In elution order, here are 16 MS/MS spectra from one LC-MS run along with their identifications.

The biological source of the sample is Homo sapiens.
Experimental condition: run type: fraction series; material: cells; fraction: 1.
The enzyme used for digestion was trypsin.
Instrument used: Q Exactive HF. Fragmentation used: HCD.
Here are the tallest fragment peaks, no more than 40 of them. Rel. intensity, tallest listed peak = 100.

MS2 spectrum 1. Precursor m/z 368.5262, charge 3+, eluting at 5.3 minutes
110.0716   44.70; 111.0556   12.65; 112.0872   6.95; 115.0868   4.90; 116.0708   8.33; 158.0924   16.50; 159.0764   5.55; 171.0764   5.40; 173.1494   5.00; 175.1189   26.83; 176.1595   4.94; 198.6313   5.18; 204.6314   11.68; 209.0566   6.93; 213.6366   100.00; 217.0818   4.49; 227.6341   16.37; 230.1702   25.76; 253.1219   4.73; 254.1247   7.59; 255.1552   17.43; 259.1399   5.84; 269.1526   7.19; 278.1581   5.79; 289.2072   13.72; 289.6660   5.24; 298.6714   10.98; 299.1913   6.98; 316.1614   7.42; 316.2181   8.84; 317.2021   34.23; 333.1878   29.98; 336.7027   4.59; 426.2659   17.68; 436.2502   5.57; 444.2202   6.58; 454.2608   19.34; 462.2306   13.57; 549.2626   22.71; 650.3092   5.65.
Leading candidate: (+229.16)-SHTSEGTR
Reliability: 99%
Alternative assignments: none
Calculated mass: 1102.5570 Da
Bond coverage: 6 of 7
Protein: Protein NDRG1 (NDRG1, Q92597)
Interpreted peaks: 110.07 = imm H, 112.09 = imm R-NH3, 158.09 = y1-NH3, 159.08 = GT internal, 175.12 = y1, 217.08 = SE internal, 227.63 = b2²⁺, 230.17 = whole tag, 259.14 = y2-NH3, 269.15 = b3-H2O²⁺, 278.16 = b3²⁺, 289.21 = a1, 316.16 = y3-NH3, 317.20 = b1, 333.19 = y3, 426.27 = a2, 436.25 = b2-H2O, 444.22 = y4-H2O, 454.26 = b2, 462.23 = y4, 549.26 = y5, 650.31 = y6

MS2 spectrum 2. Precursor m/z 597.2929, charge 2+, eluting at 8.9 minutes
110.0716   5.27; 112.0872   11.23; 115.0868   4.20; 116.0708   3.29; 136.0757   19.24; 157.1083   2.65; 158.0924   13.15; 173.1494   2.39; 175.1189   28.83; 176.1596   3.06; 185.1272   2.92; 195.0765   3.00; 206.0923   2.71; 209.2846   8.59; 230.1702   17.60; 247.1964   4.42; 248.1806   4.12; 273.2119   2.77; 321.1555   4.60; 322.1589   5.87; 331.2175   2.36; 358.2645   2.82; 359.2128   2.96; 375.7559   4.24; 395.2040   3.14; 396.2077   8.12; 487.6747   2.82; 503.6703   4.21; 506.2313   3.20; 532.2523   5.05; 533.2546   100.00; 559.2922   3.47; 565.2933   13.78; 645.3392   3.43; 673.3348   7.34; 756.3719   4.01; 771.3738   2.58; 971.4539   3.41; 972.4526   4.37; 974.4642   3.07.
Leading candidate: (+229.16)-EAENM(+15.99)AQR
Reliability: 98%
Alternative assignments: none
Calculated mass: 1192.5709 Da
Bond coverage: 4 of 7
Protein: Tuftelin-interacting protein 11 (TFIP11, Q9UBB9)
Interpreted peaks: 112.09 = imm R-NH3, 157.11 = y1-H2O, 158.09 = y1-NH3, 175.12 = y1, 230.17 = whole tag, 331.22 = a1, 359.21 = b1, 559.29 = b3, 565.29 = precursor-CH4SO²⁺, 645.34 = a4, 673.33 = b4, 756.37 = b5-CH4SO, 771.37 = y7-CH4SO

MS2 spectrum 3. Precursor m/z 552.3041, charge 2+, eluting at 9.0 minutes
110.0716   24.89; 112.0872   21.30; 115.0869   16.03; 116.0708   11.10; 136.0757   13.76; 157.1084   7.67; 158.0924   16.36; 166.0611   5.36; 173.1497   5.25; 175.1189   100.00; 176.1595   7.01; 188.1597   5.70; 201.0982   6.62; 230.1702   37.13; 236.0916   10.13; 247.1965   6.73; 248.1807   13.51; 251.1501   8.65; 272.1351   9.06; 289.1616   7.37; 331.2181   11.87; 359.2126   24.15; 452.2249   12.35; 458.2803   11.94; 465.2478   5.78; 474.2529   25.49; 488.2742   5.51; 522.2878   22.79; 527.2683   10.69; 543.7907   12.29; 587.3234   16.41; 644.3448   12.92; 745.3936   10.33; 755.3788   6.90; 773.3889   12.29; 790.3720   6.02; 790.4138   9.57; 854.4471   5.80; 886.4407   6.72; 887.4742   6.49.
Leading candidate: (+229.16)-EVEGERR
Reliability: 99%
Alternative assignments: none
Calculated mass: 1102.5934 Da
Bond coverage: 6 of 6
Interpreted peaks: 112.09 = imm R-NH3, 157.11 = y1-H2O, 158.09 = y1-NH3, 175.12 = y1, 230.17 = whole tag, 331.22 = y2, 359.21 = b1, 458.28 = b2, 465.25 = b6²⁺, 543.79 = precursor-NH3²⁺, 587.32 = b3, 644.34 = b4, 745.39 = y6, 755.38 = b5-H2O, 773.39 = b5

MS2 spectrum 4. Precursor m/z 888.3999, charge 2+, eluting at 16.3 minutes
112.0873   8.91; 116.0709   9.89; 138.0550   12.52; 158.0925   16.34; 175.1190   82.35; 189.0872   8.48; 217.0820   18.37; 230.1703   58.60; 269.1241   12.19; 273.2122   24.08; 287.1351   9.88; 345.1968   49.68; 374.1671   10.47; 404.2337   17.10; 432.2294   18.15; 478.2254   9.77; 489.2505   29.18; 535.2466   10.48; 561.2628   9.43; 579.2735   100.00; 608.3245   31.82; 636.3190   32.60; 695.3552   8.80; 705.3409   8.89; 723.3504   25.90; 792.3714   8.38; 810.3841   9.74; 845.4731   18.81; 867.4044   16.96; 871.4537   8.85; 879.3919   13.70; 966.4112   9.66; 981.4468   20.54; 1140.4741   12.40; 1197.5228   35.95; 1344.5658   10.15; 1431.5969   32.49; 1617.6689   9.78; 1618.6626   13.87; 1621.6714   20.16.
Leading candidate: (+229.16)-DSGFSSGNTDTSSER
Reliability: 99%
Alternative assignments: none
Calculated mass: 1774.7809 Da
Bond coverage: 11 of 14
Protein: Mitogen-activated protein kinase kinase kinase 20 (MAP3K20, Q9NYL2)
Interpreted peaks: 112.09 = imm R-NH3, 158.09 = y1-NH3, 175.12 = y1, 189.09 = TS internal, 217.08 = TD internal, 230.17 = whole tag, 287.14 = y2-NH3, 345.20 = b1, 374.17 = y3-NH3, 404.23 = a2, 432.23 = b2, 478.23 = y4, 489.25 = b3, 561.26 = y5-H2O, 579.27 = y5, 608.32 = a4, 636.32 = b4, 695.36 = a5, 705.34 = b5-H2O, 723.35 = b5, 792.37 = b6-H2O, 810.38 = b6, 867.40 = b7, 879.39 = precursor-H2O²⁺, 966.41 = y9, 981.45 = b8, 1140.47 = y11, 1197.52 = b10, 1344.57 = y13, 1431.60 = y14

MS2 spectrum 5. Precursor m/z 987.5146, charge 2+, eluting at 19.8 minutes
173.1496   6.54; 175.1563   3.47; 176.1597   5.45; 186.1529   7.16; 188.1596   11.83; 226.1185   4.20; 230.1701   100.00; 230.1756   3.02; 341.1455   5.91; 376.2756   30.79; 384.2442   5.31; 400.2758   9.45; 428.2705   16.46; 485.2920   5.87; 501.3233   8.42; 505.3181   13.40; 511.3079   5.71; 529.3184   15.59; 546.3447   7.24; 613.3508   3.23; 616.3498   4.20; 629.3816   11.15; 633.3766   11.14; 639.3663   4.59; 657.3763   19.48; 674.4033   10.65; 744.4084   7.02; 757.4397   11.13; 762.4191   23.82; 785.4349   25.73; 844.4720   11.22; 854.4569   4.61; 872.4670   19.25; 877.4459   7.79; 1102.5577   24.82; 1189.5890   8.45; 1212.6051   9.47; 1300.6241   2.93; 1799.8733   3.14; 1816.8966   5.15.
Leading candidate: (+229.16)-PTTQQSPQDEQEK(+229.16)
Reliability: 99%
Alternative assignments: none
Calculated mass: 1973.0107 Da
Bond coverage: 10 of 12
Protein: Vacuolar protein sorting-associated protein 35 (VPS35, Q96QK1)
Interpreted peaks: 226.12 = PQ internal, 230.17 = whole tag, 341.15 = PQD internal, 376.28 = y1, 400.28 = a2, 428.27 = b2, 501.32 = a3, 505.32 = y2, 511.31 = b3-H2O, 529.32 = b3, 616.35 = y3-NH3, 629.38 = a4, 633.38 = y3, 639.37 = b4-H2O, 657.38 = b4, 744.41 = y4-H2O, 757.44 = a5, 762.42 = y4, 785.43 = b5, 844.47 = a6, 854.46 = b6-H2O, 872.47 = b6, 877.45 = y5, 1102.56 = y7, 1189.59 = y8, 1212.61 = b9, 1300.62 = y9-NH3

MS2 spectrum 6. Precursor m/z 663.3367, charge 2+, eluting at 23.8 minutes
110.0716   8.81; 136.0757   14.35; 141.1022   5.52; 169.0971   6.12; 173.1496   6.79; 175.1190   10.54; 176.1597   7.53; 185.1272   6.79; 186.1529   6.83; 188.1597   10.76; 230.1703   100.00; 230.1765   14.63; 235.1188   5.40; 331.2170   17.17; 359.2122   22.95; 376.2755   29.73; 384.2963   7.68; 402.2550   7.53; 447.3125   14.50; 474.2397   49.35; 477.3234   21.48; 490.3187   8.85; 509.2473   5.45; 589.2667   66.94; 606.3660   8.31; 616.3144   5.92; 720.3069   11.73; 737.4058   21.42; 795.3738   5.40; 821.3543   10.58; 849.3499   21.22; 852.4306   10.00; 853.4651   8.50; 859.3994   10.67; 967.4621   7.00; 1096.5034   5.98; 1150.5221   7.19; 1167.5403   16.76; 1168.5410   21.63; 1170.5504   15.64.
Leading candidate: (+229.16)-EDDMETK(+229.16)
Reliability: 99%
Alternative assignments: none
Calculated mass: 1324.6586 Da
Bond coverage: 6 of 6
Protein: Protein phosphatase methylesterase 1 (PPME1, Q9Y570)
Interpreted peaks: 230.17 = whole tag, 331.22 = a1, 359.21 = b1, 376.28 = y1, 474.24 = b2, 477.32 = y2, 589.27 = b3, 606.37 = y3, 720.31 = b4, 737.41 = y4, 821.35 = a5, 849.35 = b5, 852.43 = y5, 967.46 = y6

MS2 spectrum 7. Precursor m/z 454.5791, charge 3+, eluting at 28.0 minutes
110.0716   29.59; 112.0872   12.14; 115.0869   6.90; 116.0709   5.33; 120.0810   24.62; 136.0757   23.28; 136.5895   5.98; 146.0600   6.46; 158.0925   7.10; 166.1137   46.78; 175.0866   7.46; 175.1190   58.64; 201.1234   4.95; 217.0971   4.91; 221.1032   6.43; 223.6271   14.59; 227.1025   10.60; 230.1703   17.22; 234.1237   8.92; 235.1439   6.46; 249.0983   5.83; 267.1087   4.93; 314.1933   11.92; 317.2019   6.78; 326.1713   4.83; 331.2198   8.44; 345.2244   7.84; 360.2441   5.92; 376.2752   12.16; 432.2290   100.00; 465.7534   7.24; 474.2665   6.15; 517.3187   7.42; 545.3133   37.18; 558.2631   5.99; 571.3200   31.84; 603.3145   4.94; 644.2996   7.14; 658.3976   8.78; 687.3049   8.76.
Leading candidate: (+229.16)-SDLLEEDRR
Reliability: 99%
Alternative assignments: none
Calculated mass: 1360.7149 Da
Bond coverage: 7 of 8
Protein: Ras-related protein Rab-24 (RAB24, Q969Q5)
Interpreted peaks: 112.09 = imm R-NH3, 158.09 = y1-NH3, 166.11 = y2²⁺, 175.12 = y1, 223.63 = y3²⁺, 230.17 = whole tag, 314.19 = y2-NH3, 317.20 = b1, 331.22 = y2, 432.23 = b2, 465.75 = y7²⁺, 517.32 = a3, 545.31 = b3, 558.26 = y4-NH3, 658.40 = b4, 687.30 = y5-NH3

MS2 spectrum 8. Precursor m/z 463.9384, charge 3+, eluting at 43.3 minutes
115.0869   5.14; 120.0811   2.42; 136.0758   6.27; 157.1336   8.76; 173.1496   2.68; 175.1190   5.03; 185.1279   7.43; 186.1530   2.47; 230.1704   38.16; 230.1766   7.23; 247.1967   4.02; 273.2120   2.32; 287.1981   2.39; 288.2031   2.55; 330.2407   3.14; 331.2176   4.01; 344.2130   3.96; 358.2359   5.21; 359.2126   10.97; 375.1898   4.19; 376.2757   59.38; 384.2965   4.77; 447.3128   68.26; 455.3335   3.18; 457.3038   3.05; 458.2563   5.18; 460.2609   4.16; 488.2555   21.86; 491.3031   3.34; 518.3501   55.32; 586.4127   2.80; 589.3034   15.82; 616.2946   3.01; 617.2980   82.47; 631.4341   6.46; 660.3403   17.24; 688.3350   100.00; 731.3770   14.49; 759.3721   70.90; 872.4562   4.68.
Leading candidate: (+229.16)-EEEAALAAK(+229.16)
Reliability: 99%
Alternative assignments: none
Calculated mass: 1388.7917 Da
Bond coverage: 8 of 8
Protein: Periplakin (PPL, O60437)
Interpreted peaks: 157.13 = AL-CO internal, 185.13 = AL internal, 230.17 = whole tag, 331.22 = a1, 359.21 = b1, 376.28 = y1, 447.31 = y2, 460.26 = a2, 488.26 = b2, 518.35 = y3, 589.30 = a3, 617.30 = b3, 631.43 = y4, 660.34 = a4, 688.34 = b4, 731.38 = a5, 759.37 = b5, 872.46 = b6

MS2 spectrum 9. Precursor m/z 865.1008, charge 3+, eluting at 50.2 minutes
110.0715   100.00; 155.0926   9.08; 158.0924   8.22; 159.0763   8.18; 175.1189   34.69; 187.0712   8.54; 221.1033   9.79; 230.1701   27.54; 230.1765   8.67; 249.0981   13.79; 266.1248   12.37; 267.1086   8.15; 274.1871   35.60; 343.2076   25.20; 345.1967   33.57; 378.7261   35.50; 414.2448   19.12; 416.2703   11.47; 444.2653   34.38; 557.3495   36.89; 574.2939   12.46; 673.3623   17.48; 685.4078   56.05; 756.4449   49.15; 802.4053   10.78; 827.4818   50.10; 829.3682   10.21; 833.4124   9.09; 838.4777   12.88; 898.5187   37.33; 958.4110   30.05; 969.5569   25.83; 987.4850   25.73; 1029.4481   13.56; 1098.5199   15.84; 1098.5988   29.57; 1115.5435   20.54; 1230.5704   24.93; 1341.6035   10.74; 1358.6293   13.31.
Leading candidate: (+229.16)-DVLQAAAAEHQDQGQEVNGEVR
Reliability: 99%
Alternative assignments: none
Calculated mass: 2592.2731 Da
Bond coverage: 18 of 21
Protein: Golgin subfamily A member 3 (GOLGA3, Q08378)
Interpreted peaks: 110.07 = imm H, 158.09 = y1-NH3, 159.08 = GE-CO internal, 175.12 = y1, 187.07 = GE internal, 230.17 = whole tag, 249.10 = EH-H2O internal, 266.12 = HQ internal, 267.11 = EH internal, 274.19 = y2, 345.20 = b1, 416.27 = a2, 444.27 = b2, 557.35 = b3, 574.29 = y5, 673.36 = y6, 685.41 = b4, 756.44 = b5, 802.41 = y7, 827.48 = b6, 898.52 = b7, 969.56 = b8, 987.49 = y9, 1098.52 = y10-NH3, 1098.60 = b9, 1115.54 = y10, 1230.57 = y11, 1341.60 = y12-NH3, 1358.63 = y12

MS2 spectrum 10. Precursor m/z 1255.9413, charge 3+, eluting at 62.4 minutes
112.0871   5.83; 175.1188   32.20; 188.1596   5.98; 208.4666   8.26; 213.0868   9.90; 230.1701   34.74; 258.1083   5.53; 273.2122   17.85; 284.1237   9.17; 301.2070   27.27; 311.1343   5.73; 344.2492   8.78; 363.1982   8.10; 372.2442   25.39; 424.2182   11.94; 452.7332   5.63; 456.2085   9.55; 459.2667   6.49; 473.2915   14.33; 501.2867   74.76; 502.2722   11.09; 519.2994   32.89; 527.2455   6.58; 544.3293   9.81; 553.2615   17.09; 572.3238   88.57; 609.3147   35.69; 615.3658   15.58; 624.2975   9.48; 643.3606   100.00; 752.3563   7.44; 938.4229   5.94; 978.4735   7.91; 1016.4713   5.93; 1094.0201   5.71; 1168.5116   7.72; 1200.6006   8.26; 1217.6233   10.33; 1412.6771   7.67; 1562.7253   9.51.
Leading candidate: (+229.16)-AAEAAPPTQEAQGETEPTEQAPDALEQAADTSRR
Reliability: 90%
Alternative assignments: none
Calculated mass: 3764.7928 Da
Bond coverage: 10 of 33
Protein: Cell cycle and apoptosis regulator protein 2 (CCAR2, Q8N163)
Interpreted peaks: 112.09 = imm R-NH3, 175.12 = y1, 213.09 = PD internal, 230.17 = whole tag, 258.11 = QE internal, 273.21 = a1, 284.12 = APD internal, 301.21 = b1, 344.25 = a2, 372.24 = b2, 424.22 = PPTQ internal, 452.73 = y8²⁺, 456.21 = PTQE internal, 473.29 = a3, 501.29 = b3, 502.27 = y4-NH3, 519.30 = y4, 527.25 = PTQEA internal, 544.33 = a4, 553.26 = PPTQE internal, 572.32 = b4, 609.31 = y11²⁺, 615.37 = a5, 624.30 = PPTQEA internal, 643.36 = b5, 978.47 = y18²⁺, 1016.47 = y9-NH3, 1200.60 = y11-NH3, 1217.62 = y11, 1412.68 = y13-NH3

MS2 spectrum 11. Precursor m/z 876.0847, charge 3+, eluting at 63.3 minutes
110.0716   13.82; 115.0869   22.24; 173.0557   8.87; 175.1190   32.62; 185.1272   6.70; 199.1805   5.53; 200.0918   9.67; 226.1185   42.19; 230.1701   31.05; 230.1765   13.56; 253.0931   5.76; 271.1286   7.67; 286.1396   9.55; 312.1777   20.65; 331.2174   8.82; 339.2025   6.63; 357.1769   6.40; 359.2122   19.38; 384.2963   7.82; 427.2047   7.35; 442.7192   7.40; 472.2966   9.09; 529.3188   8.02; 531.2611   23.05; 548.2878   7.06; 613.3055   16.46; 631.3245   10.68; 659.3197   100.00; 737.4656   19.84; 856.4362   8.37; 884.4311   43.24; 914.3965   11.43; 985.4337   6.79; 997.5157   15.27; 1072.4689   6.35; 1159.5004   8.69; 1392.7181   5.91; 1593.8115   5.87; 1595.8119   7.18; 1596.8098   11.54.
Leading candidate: (+229.16)-DGEQPQILLEDSSAGEDSVHDR
Reliability: 99%
Alternative assignments: none
Calculated mass: 2625.2357 Da
Bond coverage: 11 of 21
Protein: Ubiquitin carboxyl-terminal hydrolase 47 (USP47, Q96K76)
Interpreted peaks: 110.07 = imm H, 175.12 = y1, 226.12 = QP internal, 230.17 = whole tag, 253.09 = HD internal, 339.20 = PQI internal, 427.20 = y3, 531.26 = b3, 613.31 = y5, 631.32 = a4, 659.32 = b4, 856.44 = a6, 884.43 = b6, 914.40 = y8, 985.43 = y9, 997.52 = b7, 1072.47 = y10, 1159.50 = y11

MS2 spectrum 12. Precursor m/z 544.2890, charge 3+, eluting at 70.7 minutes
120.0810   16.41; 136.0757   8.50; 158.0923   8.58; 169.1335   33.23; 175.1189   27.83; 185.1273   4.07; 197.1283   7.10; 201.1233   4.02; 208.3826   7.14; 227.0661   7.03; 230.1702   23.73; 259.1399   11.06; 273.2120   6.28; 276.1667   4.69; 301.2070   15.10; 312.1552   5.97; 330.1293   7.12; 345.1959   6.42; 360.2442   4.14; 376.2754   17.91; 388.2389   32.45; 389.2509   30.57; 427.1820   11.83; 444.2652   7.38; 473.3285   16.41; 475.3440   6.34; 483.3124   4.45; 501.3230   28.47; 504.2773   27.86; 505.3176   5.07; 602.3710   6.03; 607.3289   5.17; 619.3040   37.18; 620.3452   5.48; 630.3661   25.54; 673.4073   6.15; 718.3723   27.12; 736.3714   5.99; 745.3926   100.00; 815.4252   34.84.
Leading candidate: (+229.16)-ASLEDAPVDDLTR
Reliability: 99%
Alternative assignments: none
Calculated mass: 1629.8413 Da
Bond coverage: 12 of 12
Protein: Zinc finger CCCH-type antiviral protein 1 (ZC3HAV1, Q7Z2W4)
Interpreted peaks: 158.09 = y1-NH3, 169.13 = PV-CO internal, 175.12 = y1, 197.13 = PV internal, 201.12 = SL internal, 230.17 = whole tag, 259.14 = y2-NH3, 273.21 = a1, 276.17 = y2, 301.21 = b1, 312.16 = PVD internal, 330.13 = VDD internal, 360.24 = a2, 388.24 = b2, 389.25 = y3, 427.18 = PVDD internal, 473.33 = a3, 483.31 = b3-H2O, 501.32 = b3, 504.28 = y4, 602.37 = a4, 619.30 = y5, 630.37 = b4, 718.37 = y6, 745.39 = b5, 815.43 = y7

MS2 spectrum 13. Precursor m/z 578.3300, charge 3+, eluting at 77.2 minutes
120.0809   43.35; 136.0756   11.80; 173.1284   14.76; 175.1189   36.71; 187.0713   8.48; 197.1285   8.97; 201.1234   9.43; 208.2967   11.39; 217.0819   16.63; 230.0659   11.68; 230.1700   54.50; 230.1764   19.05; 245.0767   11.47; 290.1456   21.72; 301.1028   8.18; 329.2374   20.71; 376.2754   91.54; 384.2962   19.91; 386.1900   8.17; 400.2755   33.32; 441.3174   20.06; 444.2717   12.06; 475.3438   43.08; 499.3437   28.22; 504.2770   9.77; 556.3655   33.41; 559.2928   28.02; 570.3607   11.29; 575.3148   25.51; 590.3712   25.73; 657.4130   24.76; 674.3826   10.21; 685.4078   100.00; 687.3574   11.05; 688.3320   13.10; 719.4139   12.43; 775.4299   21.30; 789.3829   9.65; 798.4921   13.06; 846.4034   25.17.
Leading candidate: (+229.16)-VAVGELTDEDVK(+229.16)
Reliability: 99%
Alternative assignments: none
Calculated mass: 1731.9660 Da
Bond coverage: 10 of 11
Protein: DNA replication licensing factor MCM2 (MCM2, P49736)
Interpreted peaks: 187.07 = GE internal, 217.08 = TD internal, 230.17 = whole tag, 245.08 = DE internal, 329.24 = b1, 376.28 = y1, 400.28 = b2, 475.34 = y2, 499.34 = b3, 556.37 = b4, 590.37 = y3, 657.41 = a5, 685.41 = b5, 719.41 = y4, 798.49 = b6
Further peaks fit a co-eluting peptide: (+229.16)-DVDETGITVASLER [z=3] - 175.12 = y1, 504.28 = y4, 559.29 = b3, 575.31 = y5, 674.38 = y6, 688.33 = b4, 775.43 = y7, 789.38 = b5, 846.40 = b6

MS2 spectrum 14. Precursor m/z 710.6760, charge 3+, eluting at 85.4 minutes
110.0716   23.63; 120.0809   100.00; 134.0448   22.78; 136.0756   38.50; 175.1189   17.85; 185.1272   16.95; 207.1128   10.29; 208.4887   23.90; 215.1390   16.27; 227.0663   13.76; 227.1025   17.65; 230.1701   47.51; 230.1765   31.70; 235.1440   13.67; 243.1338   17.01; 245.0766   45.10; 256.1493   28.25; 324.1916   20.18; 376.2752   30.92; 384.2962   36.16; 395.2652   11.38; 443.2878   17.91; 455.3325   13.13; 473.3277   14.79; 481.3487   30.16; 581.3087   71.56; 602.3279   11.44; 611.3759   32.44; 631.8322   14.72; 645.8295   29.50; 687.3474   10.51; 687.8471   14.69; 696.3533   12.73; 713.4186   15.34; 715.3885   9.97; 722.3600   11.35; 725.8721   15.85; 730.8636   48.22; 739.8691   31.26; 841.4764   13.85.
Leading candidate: (+229.16)-SARPELYDETSFELED
Reliability: 90%
Alternative assignments: none
Calculated mass: 2129.0003 Da
Bond coverage: 5 of 15
Protein: Serine palmitoyltransferase 3 (SPTLC3, Q9NUV7)
Interpreted peaks: 120.08 = imm F, 134.04 = y1, 136.08 = imm Y, 215.14 = EL-CO internal, 227.10 = PE internal, 230.17 = whole tag, 243.13 = EL internal, 245.08 = y2-H2O, 581.31 = b8²⁺, 645.83 = b9²⁺, 687.35 = b10-H2O²⁺, 687.85 = b10-H2O²⁺ 13C, 696.35 = b10²⁺, 730.86 = b11-H2O²⁺, 739.87 = b11²⁺

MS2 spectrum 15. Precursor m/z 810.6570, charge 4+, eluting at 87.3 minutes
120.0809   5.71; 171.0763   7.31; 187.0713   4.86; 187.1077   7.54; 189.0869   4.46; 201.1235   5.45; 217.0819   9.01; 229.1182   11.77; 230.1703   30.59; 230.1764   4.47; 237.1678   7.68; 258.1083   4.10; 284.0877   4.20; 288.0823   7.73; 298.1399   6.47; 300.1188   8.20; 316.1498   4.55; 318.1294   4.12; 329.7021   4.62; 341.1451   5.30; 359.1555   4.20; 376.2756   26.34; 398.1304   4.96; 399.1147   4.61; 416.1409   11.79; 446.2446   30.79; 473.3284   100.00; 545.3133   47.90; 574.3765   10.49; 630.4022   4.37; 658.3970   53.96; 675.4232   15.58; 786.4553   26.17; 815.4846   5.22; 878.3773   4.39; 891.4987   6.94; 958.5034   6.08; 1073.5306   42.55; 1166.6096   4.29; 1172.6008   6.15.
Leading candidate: (+229.16)-TDVIQGDDVADATSEVEVSSTSETTPK(+229.16)
Reliability: 99%
Alternative assignments: none
Calculated mass: 3238.5982 Da
Bond coverage: 13 of 26
Protein: E3 SUMO-protein ligase RanBP2 (RANBP2, P49792)
Interpreted peaks: 171.08 = TS-H2O internal, 187.07 = AD internal, 187.11 = VS internal, 189.09 = TS internal, 201.12 = EV-CO internal, 217.08 = SE internal, 229.12 = EV internal, 230.17 = whole tag, 237.17 = y2²⁺, 258.11 = ADA internal, 288.08 = GDD internal, 298.14 = SEV-H2O internal, 300.12 = TSE-H2O internal, 316.15 = SEV internal, 318.13 = TSE internal, 329.70 = y4-NH3²⁺, 359.16 = ADAT internal, 376.28 = y1, 416.14 = QGDD internal, 446.24 = b2, 473.33 = y2, 545.31 = b3, 574.38 = y3, 630.40 = a4, 658.40 = b4, 675.42 = y4, 786.46 = b5, 891.50 = y6, 958.50 = b7, 1073.53 = b8, 1166.61 = y9, 1172.60 = b9

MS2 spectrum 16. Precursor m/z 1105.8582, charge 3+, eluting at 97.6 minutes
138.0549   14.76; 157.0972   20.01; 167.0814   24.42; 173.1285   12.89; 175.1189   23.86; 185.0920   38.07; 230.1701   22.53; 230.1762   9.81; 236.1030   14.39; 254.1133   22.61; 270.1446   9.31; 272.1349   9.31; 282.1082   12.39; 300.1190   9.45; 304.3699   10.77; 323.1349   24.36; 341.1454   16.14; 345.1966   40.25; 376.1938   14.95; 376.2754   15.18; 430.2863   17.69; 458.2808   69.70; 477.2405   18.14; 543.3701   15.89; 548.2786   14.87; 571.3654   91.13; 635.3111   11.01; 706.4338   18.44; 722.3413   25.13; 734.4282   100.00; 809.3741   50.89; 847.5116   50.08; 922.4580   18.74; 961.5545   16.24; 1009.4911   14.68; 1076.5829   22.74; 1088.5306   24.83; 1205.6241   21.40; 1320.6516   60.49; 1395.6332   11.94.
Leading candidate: (+229.16)-DLIYINDEDPSSSIESSDPSLSSSATSNR
Reliability: 99%
Alternative assignments: none
Calculated mass: 3314.5477 Da
Bond coverage: 19 of 28
Protein: ETS-related transcription factor Elf-1 (ELF1, P32519)
Interpreted peaks: 157.10 = PS-CO internal, 167.08 = PS-H2O internal, 175.12 = y1, 185.09 = PS internal, 230.17 = whole tag, 272.13 = y2-NH3, 282.11 = DPS-H2O internal, 300.12 = DPS internal, 345.20 = b1, 376.19 = y3, 430.29 = a2, 458.28 = b2, 477.24 = y4, 543.37 = a3, 548.28 = y5, 571.37 = b3, 635.31 = y6, 706.43 = a4, 722.34 = y7, 734.43 = b4, 809.37 = y8, 847.51 = b5, 922.46 = y9, 961.55 = b6, 1009.49 = y10, 1076.58 = b7, 1088.53 = y11-H2O, 1205.62 = b8, 1320.65 = b9, 1395.63 = y14